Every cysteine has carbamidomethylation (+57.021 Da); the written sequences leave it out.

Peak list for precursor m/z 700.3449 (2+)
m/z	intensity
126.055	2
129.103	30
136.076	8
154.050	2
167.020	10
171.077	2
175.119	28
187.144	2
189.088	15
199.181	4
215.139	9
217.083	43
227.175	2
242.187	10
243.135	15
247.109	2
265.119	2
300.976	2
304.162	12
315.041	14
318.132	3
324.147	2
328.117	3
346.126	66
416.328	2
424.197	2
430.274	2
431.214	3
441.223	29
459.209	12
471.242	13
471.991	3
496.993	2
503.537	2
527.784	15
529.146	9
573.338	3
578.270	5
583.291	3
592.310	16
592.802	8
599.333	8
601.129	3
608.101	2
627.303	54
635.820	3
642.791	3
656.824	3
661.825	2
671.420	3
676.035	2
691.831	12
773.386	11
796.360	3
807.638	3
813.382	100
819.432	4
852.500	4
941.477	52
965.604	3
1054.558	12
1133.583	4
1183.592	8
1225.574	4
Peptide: SEELKWWHER (confidence 99%)
Modified residues: none | Formula: C64H90N18O18 | Calculated monoisotopic mass: 1398.6680 Da | Precursor mass error: +5.1 ppm | Cleavages seen: 9 of 9 | From protein: Innate immunity activator protein (INAVA, Q3KP66) | Observed mass: 1398.675 Da | Stretches of unproven order: none
Identified fragments:
* 175.119 = y1
* 304.162 = y2
* 441.223 = y3
* 627.303 = y4
* 813.382 = y5
* 941.477 = y6
* 471.242 = y6^2+
* 1054.558 = y7
* 527.784 = y7^2+
* 592.310 = y8^2+
* 656.824 = y9^2+
* 217.083 = b2
* 346.126 = b3
* 459.209 = b4
* 773.386 = b6
* 1225.574 = b9
* 424.197 = y3-NH3
* 796.360 = y5-NH3
* 328.117 = b3-H2O
* 189.088 = a2
* 318.132 = a3
* 431.214 = a4
* 691.831 = precursor-NH3^2+
* 215.139 = internal EL-CO
* 242.187 = internal LK
* 243.135 = internal EL
* 324.147 = internal WH

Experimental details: Sample organism: Homo sapiens. For these spectra the fragmentation method was HCD.